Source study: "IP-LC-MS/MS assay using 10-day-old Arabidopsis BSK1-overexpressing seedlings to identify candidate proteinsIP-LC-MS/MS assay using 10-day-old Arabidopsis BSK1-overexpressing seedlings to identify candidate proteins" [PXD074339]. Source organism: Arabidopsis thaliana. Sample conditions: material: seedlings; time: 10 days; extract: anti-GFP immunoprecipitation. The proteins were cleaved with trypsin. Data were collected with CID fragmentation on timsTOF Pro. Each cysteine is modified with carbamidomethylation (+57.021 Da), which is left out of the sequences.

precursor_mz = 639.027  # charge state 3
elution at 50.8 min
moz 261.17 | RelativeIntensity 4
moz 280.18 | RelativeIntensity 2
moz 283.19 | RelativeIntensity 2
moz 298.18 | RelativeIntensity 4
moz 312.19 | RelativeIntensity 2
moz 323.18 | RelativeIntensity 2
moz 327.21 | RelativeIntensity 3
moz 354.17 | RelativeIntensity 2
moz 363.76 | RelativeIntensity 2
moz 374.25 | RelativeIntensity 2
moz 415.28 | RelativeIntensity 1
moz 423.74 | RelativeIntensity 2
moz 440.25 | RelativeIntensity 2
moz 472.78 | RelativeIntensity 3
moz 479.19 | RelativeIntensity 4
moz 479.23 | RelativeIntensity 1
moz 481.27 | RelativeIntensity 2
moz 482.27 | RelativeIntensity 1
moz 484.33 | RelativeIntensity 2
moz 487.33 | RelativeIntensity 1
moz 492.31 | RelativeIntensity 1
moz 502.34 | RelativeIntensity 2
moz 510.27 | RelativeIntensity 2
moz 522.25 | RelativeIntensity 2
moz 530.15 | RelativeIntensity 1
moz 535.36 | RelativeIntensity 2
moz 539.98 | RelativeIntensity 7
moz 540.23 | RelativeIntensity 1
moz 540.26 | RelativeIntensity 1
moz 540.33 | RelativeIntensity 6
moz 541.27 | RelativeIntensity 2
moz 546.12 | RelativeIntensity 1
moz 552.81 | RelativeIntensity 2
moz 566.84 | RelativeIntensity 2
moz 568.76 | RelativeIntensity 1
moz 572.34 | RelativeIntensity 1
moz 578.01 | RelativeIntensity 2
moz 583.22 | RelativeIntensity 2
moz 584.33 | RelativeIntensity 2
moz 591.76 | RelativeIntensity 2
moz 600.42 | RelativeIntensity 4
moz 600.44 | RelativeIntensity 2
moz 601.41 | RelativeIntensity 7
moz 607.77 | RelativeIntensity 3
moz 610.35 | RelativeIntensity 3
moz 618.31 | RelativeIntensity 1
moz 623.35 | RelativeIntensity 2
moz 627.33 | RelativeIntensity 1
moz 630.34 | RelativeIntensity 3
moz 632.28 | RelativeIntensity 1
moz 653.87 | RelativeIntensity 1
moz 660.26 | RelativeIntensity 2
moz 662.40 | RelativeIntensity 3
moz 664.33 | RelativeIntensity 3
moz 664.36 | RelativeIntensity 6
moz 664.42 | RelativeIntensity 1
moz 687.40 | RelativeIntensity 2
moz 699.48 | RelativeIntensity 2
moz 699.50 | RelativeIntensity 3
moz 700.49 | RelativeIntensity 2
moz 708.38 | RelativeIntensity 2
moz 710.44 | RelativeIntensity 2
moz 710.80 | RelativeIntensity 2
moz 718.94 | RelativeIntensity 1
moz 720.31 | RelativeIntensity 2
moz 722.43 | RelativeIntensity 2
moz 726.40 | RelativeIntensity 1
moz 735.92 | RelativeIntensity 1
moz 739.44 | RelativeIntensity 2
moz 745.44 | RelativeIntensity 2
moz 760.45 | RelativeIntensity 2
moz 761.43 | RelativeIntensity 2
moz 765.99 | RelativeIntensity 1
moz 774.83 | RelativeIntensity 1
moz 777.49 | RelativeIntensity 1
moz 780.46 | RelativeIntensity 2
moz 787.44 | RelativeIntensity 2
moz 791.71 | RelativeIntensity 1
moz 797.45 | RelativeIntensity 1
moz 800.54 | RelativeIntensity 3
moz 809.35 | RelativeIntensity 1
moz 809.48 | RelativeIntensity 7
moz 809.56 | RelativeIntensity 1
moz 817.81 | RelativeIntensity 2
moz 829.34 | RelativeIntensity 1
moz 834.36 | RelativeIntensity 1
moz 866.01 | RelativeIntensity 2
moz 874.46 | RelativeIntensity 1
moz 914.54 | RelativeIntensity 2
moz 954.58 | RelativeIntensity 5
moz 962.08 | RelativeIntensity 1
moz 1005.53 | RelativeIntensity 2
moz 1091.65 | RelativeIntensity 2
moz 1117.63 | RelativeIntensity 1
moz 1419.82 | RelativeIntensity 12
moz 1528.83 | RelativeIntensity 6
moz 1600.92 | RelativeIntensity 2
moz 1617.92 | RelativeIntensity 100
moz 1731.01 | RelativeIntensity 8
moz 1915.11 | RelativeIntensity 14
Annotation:
y15: 1617.92
y13: 1419.82
y16: 1731.01
y15(3+): 539.98
y9: 954.58
b3: 298.18
internal PIPTPR: 662.40
b8(2+): 423.74
y15-NH3: 1600.92
y4: 374.25
y16(2+): 866.01
b9(2+): 481.27
y17(2+): 914.54
y5: 487.33
Putative peptide: SPIPTPRPDPIEQILGGK (0.90)
Modified residues: none | Calculated mass: 1914.0575 Da | Bonds covered: 8 of 17 | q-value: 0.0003 | Stretches of unproven order: P4-T5, P6-P8, P10-Q13, L15-K18